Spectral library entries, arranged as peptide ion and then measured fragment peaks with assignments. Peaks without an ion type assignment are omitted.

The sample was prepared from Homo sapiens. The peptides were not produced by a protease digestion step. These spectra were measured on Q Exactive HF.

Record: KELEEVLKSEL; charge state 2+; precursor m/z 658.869
102.0550	80 = imm E
132.1017	75 = y1+
240.1338	100 = b2-H2O+
243.1329	76 = y2-H2O+
258.1450	37 = b2+
476.2686	69 = y4+
629.3091	28 = b5+
728.3802	48 = b6+
841.4571	73 = b7+
Confidence in the match: confident, 99%